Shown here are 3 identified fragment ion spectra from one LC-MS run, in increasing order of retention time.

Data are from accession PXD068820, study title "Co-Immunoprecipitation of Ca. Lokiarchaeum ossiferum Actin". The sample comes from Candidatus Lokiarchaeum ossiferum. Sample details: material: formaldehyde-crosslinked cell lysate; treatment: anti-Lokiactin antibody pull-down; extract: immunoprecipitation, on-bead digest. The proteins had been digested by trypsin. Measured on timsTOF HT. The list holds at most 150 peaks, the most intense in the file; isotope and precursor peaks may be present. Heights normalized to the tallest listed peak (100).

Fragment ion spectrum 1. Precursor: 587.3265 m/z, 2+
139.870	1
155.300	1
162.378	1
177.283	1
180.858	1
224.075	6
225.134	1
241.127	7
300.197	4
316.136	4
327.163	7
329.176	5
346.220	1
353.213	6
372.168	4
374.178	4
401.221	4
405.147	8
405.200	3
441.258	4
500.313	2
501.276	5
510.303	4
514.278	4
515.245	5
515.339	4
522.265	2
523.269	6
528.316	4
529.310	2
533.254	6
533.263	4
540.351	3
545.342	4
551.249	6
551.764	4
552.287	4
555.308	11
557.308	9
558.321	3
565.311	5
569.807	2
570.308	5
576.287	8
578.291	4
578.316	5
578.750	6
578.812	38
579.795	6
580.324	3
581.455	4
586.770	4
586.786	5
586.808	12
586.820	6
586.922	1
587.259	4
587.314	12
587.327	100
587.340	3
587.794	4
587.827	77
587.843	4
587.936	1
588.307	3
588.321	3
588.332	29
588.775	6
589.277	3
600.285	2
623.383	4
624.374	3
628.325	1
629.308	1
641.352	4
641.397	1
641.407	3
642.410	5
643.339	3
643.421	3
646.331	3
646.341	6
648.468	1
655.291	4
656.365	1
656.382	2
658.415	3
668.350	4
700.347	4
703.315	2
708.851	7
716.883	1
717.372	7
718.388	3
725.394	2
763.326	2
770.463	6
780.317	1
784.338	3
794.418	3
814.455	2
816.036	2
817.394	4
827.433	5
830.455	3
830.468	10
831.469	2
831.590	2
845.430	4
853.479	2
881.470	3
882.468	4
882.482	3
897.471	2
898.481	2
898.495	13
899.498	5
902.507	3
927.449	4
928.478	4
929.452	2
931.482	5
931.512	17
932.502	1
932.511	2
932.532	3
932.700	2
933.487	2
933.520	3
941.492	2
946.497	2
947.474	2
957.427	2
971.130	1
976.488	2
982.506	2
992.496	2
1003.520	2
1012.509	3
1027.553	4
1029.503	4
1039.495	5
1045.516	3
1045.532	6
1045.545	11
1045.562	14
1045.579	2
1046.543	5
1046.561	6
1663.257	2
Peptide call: KNTLALQEEK - 0.99
Monoisotopic mass: 1172.6401 Da | Residues the ladder does not order: none
Peak labels: 587.327 (precursor²⁺), 587.827 (precursor²⁺ isotope), 578.812 (precursor-NH3²⁺), 931.512 (y8), 898.495 (b8), 1045.545 (y9), 830.468 (y7), 717.372 (y6), 327.163 (b3-NH3), 646.341 (y5), 533.254 (y4), 515.245 (y4-H2O), 578.316 (precursor-H2O²⁺), 899.498 (b8 isotope), 1046.543 (y9 isotope), 510.303 (b5-H2O), 514.278 (b9²⁺), 1027.553 (b9), 623.383 (b6-H2O), 700.347 (y6-NH3), 528.316 (b5), 405.200 (y3), 641.407 (b6), 881.470 (b8-NH3), 624.374 (b6-NH3), 831.469 (y7 isotope), 932.511 (y8 isotope), 629.308 (y5-NH3), 225.134 (b2-H2O), 628.325 (y5-H2O)

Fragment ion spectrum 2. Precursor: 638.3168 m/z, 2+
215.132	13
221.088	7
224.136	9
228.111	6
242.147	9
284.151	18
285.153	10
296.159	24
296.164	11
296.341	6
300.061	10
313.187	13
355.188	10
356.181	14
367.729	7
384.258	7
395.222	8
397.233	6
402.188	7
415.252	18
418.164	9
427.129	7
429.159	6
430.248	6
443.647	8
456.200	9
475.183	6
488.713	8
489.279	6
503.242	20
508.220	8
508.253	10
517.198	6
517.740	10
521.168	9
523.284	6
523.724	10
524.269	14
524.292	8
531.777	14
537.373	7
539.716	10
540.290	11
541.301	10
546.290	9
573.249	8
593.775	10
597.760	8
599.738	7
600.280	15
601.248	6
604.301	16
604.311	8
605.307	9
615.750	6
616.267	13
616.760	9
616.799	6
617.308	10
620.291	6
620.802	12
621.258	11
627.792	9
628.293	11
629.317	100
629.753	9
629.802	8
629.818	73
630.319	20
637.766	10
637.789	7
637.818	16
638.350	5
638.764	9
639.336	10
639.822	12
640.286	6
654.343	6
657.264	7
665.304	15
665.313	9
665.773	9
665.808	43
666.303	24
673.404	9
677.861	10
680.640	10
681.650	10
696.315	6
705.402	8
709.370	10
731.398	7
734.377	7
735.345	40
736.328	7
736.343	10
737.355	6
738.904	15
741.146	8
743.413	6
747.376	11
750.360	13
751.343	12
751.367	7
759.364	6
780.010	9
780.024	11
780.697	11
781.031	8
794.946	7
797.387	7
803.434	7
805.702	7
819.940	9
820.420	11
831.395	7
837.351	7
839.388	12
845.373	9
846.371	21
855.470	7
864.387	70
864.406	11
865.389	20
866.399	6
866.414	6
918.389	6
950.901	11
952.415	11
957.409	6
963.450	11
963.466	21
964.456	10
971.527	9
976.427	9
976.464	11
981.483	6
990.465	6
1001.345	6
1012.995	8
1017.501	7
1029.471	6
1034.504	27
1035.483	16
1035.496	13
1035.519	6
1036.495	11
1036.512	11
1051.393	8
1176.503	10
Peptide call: QLAVEMDNTVR - 0.99
Monoisotopic mass: 1274.6289 Da | Residues the ladder does not order: Q1-L2, N8-R11
Peak labels: 629.317 (precursor-H2O²⁺), 629.818 (precursor-H2O²⁺ isotope), 864.387 (y7), 735.345 (y6), 1034.504 (y9), 296.159 (b3-NH3), 846.371 (y7-H2O), 630.319 (precursor-H2O²⁺ 2nd isotope), 865.389 (y7 isotope), 604.301 (y5), 524.269 (b5-NH3), 313.187 (b3), 963.450 (y8), 541.301 (b5), 736.343 (y6 isotope), 517.740 (y9²⁺), 964.456 (y8 isotope), 224.136 (b2-H2O), 242.147 (b2), 605.307 (y5 isotope), 629.802 (precursor-NH3²⁺), 395.222 (b4-NH3), 489.279 (y4), 475.183 (int(VEMD)), 866.399 (y7 2nd isotope), 523.284 (b5-H2O)

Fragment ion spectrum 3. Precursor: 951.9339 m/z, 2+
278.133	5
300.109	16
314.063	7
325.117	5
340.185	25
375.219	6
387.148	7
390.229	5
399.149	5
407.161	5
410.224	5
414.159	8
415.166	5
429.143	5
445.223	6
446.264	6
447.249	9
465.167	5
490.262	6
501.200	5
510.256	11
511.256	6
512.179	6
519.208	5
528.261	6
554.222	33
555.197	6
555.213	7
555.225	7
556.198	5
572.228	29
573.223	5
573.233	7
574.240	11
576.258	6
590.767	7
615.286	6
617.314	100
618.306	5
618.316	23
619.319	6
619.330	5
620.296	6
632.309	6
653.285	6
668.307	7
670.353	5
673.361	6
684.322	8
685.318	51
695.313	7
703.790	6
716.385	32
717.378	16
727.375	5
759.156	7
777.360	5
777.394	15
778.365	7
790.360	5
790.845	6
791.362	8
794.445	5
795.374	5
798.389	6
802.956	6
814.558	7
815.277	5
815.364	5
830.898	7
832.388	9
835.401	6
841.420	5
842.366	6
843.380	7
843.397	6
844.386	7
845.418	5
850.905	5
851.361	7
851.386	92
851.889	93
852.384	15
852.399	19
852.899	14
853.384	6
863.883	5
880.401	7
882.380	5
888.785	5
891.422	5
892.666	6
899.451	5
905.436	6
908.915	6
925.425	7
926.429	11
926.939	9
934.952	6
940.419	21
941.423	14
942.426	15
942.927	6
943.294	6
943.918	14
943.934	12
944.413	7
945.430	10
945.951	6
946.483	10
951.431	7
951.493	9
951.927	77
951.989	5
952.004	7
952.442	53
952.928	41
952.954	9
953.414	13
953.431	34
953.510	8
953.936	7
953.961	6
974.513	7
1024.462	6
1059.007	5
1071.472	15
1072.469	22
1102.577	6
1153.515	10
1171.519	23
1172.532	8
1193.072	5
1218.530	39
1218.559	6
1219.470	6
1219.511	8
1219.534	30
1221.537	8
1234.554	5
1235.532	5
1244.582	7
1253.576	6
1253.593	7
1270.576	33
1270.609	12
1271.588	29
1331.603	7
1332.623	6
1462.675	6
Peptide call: SNPDSAIFMDDTYADIK - 0.99
Monoisotopic mass: 1901.8353 Da | Residues the ladder does not order: S1-N2, P3-D4, D10-Y13, D15-K17
Peak labels: 851.889 (y15²⁺ isotope), 851.386 (y15²⁺), 951.927 (precursor²⁺), 685.318 (b7), 1218.530 (y10), 554.222 (b6-H2O), 572.228 (b6), 940.419 (y8), 852.384 (y15²⁺ 2nd isotope), 1071.472 (y9), 942.426 (y8 2nd isotope), 941.423 (y8 isotope), 945.430 (b9-H2O), 832.388 (b8), 414.159 (b4), 1331.603 (y11), 573.233 (b6 isotope), 555.225 (b6-H2O isotope), 375.219 (y3), 555.197 (b6-NH3), 446.264 (y4), 842.366 (y15-H2O²⁺), 501.200 (b5), 815.364 (b8-NH3)